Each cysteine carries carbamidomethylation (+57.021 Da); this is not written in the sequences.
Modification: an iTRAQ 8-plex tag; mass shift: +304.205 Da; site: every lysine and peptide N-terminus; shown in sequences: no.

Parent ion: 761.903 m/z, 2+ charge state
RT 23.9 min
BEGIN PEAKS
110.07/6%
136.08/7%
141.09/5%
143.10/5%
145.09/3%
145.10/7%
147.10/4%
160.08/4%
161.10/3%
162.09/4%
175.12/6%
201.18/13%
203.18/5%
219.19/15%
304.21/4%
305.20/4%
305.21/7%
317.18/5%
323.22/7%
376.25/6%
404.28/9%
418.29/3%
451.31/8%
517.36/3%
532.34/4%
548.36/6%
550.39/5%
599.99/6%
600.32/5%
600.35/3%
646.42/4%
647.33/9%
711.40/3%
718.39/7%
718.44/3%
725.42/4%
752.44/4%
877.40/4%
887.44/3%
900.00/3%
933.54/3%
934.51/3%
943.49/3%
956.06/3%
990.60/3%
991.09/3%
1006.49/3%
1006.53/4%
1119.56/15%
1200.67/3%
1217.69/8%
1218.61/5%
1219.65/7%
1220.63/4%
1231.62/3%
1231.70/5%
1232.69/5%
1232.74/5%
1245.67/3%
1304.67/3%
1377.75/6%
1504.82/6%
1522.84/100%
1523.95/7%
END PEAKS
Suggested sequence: VLETEGLGNMR - 90%
Modified residues: only the fixed ones
Matched intensity: 16%
Bond coverage: 6 of 10
Neutral mass: 1521.791 Da
Peak annotations: 1119.56 y10; 404.28 b1; 647.33 y6; 1217.69 b9; 305.21 intact tag; 175.12 y1; 877.40 y8; 646.42 b3; 517.36 b2

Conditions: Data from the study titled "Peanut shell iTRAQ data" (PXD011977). Species: Arachis hypogaea. Sample conditions: run type: fraction series; material: shell; extract: high-pH reversed-phase peptide fraction; itraq channels: mixed treatment conditions. enzyme=trypsin. The instrument used was TripleTOF 5600.